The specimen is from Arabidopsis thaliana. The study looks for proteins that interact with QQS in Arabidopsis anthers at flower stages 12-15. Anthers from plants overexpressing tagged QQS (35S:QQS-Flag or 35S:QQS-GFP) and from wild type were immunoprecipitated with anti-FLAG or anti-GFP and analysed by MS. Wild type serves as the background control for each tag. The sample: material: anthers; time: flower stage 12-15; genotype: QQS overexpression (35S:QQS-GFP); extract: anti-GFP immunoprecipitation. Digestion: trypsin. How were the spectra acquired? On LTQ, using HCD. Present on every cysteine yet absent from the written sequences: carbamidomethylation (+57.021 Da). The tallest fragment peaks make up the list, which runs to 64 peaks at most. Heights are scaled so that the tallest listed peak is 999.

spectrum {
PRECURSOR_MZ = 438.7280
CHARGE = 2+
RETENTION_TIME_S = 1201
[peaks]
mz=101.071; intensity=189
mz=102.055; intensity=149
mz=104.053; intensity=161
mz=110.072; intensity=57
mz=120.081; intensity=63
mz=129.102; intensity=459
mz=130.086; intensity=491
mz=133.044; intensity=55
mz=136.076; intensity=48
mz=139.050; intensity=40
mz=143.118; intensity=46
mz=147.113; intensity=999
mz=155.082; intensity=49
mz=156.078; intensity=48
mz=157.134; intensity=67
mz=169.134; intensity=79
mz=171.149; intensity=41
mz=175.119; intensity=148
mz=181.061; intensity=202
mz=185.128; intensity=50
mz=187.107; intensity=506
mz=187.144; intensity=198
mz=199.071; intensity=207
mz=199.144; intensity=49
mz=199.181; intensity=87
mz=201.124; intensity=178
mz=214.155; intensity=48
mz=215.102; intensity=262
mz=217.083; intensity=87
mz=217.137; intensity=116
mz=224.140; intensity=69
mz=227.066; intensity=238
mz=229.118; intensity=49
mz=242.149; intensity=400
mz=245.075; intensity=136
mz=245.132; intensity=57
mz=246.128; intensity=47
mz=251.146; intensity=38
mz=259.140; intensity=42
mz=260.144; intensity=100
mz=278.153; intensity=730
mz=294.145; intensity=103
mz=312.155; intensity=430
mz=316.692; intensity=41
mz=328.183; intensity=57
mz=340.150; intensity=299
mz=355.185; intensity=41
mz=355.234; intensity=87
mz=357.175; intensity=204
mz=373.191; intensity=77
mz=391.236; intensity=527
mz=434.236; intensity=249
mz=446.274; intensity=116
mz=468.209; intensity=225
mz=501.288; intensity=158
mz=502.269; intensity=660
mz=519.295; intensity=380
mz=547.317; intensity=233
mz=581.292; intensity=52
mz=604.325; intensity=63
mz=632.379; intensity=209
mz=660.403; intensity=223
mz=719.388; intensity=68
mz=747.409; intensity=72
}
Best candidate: EDIQLMK
How sure: 99%
PTMs: none
Molecular formula: C37H65N9O13S
Calculated monoisotopic mass: 875.4423 Da
Precursor error: -0.9 ppm
Intensity explained: 64%
Bonds covered: 6 of 6
Neutral mass: 875.441 Da
Residues whose order the peaks leave open: none
Ions assigned: 101.071 -> immonium Q, 102.055 -> a1, 104.053 -> immonium M, 129.102 -> y1-H2O, 130.086 -> y1-NH3, 147.113 -> y1, 201.124 -> int(DI-CO), 214.155 -> int(IQ-CO), 217.083 -> a2, 217.137 -> int(LM-CO), 227.066 -> b2-H2O, 229.118 -> int(DI), 242.149 -> int(IQ), 245.075 -> b2, 245.132 -> int(LM), 260.144 -> y2-H2O, 278.153 -> y2, 316.692 -> y5^2+, 340.150 -> b3-H2O, 355.234 -> int(IQL), 357.175 -> int(DIQ), 373.191 -> int(QLM), 391.236 -> y3, 468.209 -> b4-H2O, 502.269 -> y4-NH3, 519.295 -> y4, 581.292 -> b5-H2O, 632.379 -> y5, 747.409 -> y6